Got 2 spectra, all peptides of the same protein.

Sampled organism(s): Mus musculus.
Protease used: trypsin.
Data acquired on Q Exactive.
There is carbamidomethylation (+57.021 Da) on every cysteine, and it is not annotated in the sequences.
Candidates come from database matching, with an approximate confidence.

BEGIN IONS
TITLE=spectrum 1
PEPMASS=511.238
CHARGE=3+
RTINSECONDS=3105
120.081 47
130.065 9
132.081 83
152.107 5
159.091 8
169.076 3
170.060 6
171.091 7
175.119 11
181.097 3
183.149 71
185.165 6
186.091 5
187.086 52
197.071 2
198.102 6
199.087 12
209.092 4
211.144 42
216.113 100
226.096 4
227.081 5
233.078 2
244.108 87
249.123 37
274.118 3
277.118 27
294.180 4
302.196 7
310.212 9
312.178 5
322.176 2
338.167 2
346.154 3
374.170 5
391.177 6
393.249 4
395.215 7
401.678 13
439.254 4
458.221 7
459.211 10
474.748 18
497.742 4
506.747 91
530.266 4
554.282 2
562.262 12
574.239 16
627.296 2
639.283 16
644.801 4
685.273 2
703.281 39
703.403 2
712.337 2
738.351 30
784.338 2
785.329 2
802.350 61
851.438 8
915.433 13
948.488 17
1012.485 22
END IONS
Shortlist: {"GWFEPIVEDM[+15.9949]HR": "99%"}
Peak assignments:
120.081 F immonium
159.091 W immonium
175.119 y1
183.149 internal-PI-CO
211.144 internal-PI
216.113 a2
226.096 b2-H2O
244.108 b2
249.123 internal-FE-CO
277.118 internal-FE
310.212 internal-PIV
312.178 y2
374.170 internal-FEP
391.177 b3
395.215 y3-CH4SO
401.678 y6++
439.254 internal-EPIV
458.221 y7++
459.211 y3
474.748 y8-CH4SO++
497.742 y8-H2O++
506.747 y8++
554.282 internal-PIVED
562.262 y9-H2O++
574.239 y4
639.283 y5-CH4SO
644.801 y10++
685.273 y5-H2O
703.281 y5
712.337 b6-H2O
738.351 y6-CH4SO
784.338 y6-H2O
785.329 y6-NH3
802.350 y6
851.438 y7-CH4SO
915.433 y7
948.488 y8-CH4SO
1012.485 y8

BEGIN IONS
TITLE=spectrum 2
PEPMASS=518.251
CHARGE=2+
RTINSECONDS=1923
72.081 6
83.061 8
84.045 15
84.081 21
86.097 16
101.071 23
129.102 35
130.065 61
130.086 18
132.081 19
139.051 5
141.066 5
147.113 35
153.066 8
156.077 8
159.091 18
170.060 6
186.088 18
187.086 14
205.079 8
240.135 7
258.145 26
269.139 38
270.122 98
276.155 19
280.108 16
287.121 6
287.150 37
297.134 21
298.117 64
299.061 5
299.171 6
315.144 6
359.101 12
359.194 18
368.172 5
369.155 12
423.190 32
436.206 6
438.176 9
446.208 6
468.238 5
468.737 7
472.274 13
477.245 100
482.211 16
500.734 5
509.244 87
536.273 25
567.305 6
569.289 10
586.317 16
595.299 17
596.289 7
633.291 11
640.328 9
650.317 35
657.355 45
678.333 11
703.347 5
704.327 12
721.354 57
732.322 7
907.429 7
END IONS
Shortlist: {"QWANLM[+15.9949]EK": "99%"}
Peak assignments:
84.045 E-H2O immonium
84.081 K-NH3 immonium
86.097 L/I immonium
101.071 a1
129.102 y1-H2O
130.086 y1-NH3
147.113 y1
159.091 W immonium
186.088 internal-AN
258.145 y2-H2O
276.155 y2
287.150 a2
297.134 b2-H2O
298.117 b2-NH3
299.171 internal-ANL
315.144 b2
359.194 y3-CH4SO
368.172 b3-H2O
369.155 b3-NH3
423.190 y3
446.208 internal-ANLM[+15.9949]
472.274 y4-CH4SO
482.211 b4-H2O
509.244 precursor-H2O++
536.273 y4
586.317 y5-CH4SO
595.299 b5-H2O
633.291 y5-NH3
650.317 y5
657.355 y6-CH4SO
703.347 y6-H2O
704.327 y6-NH3
721.354 y6
907.429 y7

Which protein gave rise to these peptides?
Apolipoprotein E (Apoe, P08226).

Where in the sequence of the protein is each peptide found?
GWFEPIVEDMHR (273-284), QWANLMEK (285-292).

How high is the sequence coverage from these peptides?
Of the 311 residues in the protein, the peptides cover 20, or 6%.